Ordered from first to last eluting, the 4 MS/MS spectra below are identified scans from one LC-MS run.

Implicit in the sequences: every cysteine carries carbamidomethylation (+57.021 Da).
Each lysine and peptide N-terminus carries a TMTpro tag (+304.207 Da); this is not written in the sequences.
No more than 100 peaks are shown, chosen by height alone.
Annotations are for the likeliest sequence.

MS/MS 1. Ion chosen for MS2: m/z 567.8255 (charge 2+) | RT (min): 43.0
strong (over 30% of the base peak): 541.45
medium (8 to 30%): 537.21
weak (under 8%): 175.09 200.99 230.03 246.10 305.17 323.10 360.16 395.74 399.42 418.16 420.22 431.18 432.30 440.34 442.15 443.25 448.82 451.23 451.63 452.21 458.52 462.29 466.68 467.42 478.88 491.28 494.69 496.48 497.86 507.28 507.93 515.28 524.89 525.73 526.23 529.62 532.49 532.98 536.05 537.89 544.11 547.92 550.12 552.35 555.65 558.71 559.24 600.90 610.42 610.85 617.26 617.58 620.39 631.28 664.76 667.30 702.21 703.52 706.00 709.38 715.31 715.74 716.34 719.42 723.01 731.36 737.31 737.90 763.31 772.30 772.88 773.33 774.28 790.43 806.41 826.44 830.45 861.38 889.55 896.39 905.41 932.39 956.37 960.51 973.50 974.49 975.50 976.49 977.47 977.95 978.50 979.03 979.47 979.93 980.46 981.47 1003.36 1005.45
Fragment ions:
515.28  y5
715.31  y7 +AE
420.22  b1 +D
620.39  b3 +AE
861.38  b6 +VAA
960.51  b7 +V
558.71  precursor-H2O++
First choice: DAEVAAVR 0.90
Cleavages seen: 4 of 7
Precursor neutral mass: 1133.636 Da
Residues the ladder does not order: A2-E3, V4-A6

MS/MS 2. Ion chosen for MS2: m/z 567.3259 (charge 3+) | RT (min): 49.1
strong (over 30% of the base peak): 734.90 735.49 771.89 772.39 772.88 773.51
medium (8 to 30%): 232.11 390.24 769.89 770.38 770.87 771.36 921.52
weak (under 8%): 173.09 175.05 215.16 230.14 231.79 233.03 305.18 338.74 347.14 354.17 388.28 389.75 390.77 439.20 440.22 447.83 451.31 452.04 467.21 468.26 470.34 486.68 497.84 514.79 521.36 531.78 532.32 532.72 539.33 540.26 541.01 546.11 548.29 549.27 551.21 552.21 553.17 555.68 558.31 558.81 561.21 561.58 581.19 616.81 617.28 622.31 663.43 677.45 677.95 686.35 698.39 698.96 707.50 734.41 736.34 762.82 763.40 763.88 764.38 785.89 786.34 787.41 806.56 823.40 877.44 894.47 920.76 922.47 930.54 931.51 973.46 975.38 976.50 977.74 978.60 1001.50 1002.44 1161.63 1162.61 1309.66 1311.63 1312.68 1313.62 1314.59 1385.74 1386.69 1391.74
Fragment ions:
232.11  y2 +GR
390.24  y4++ +KD
1161.63  y8
581.19  y8++
616.81  y9++ +A
468.26  b1 +Y
539.33  b2 +A
707.50  b4 +PA
921.52  b6 +VD
677.45  b7++ +K
734.90  b8++ +D
763.40  b9++ +G
561.58  precursor-H2O+++
540.26  b2 isotope
922.47  b6 isotope
1162.61  y8 isotope
First choice: YAPAVDKDGR 0.99
Cleavages seen: 7 of 9
Precursor neutral mass: 1698.956 Da
Residues the ladder does not order: P3-A4, V5-D6

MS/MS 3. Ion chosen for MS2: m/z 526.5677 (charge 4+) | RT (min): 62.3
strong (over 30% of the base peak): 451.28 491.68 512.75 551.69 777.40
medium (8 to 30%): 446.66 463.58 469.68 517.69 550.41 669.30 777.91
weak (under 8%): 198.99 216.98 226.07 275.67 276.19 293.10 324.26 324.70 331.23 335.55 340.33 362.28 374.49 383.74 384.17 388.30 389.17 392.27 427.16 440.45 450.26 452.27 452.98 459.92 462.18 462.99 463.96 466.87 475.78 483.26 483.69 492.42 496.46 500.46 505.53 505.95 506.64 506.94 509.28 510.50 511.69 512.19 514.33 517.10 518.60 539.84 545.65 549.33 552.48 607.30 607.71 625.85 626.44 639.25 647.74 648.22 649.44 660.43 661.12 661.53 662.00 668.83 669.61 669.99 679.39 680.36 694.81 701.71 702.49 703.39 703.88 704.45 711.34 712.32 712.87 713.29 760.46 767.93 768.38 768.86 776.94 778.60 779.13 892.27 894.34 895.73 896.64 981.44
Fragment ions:
451.28  y1 +K
550.41  y2 +V
275.67  y2++
679.39  y3 +E
340.33  y3++
539.84  b4++
625.85  b6++ +GD
669.30  b7++ +S
712.87  b8++ +S
777.40  b9++ +E
452.27  y1 isotope
680.36  y3 isotope
First choice: KLDIGDSSEVK 0.99
Cleavages seen: 6 of 10
Precursor neutral mass: 2102.242 Da
Residues the ladder does not order: K1-I4, G5-D6

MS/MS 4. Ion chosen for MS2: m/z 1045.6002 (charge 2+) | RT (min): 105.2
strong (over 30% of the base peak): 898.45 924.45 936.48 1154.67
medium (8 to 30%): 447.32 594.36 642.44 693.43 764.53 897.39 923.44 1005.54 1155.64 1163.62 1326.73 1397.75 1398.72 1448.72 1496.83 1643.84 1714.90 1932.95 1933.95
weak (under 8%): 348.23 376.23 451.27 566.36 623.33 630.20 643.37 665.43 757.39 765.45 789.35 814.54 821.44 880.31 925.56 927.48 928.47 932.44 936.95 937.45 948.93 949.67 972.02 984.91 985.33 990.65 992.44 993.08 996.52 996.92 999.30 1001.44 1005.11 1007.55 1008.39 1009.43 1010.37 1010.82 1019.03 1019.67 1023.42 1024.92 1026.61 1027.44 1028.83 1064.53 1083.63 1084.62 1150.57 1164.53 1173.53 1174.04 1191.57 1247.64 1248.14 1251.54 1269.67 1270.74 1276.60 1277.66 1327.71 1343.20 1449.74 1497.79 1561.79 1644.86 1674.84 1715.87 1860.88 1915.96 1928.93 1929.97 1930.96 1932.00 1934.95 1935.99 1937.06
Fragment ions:
642.44  y5
757.39  y6 +D
814.54  y7 +G
927.48  y8 +L
1026.61  y9 +V
1083.63  y10 +G
1154.67  y11 +A
1269.67  y12 +D
1326.73  y13 +G
1397.75  y14 +A
1496.83  y15 +V
1643.84  y16 +F
1714.90  y17 +A
376.23  b1 +A
447.32  b2 +A
594.36  b3 +F
693.43  b4 +V
764.53  b5 +A
821.44  b6 +G
936.48  b7 +D
1007.55  b8 +A
1064.53  b9 +G
1163.62  b10 +V
1276.60  b11 +L
1448.72  b13 +GD
1561.79  b14 +L
1674.84  b15 +L
348.23  a1
566.36  a3
665.43  a4
643.37  y5 isotope
765.45  b5 isotope
928.47  y8 isotope
1008.39  b8 isotope
1084.62  y10 isotope
1155.64  y11 isotope
1164.53  b10 isotope
1270.74  y12 isotope
1277.66  b11 isotope
1327.71  y13 isotope
1398.72  y14 isotope
1449.74  b13 isotope
1497.79  y15 isotope
1644.86  y16 isotope
1715.87  y17 isotope
First choice: AAFVAGDAGVLGDLLQIR 0.99
Cleavages seen: 15 of 17
Precursor neutral mass: 2089.186 Da
Residues the ladder does not order: Q16-R18

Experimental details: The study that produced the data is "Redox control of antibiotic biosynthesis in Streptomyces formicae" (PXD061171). The sample under study is from Streptomyces formicae. Experimental condition: material: whole-cell biomass; medium: SFM agar; time: 5 days growth. Proteins were cut into peptides with trypsin. The instrument was Orbitrap Eclipse, and the fragmentation method was CID. Fragments were measured at unit resolution, so match them within 0.5 m/z.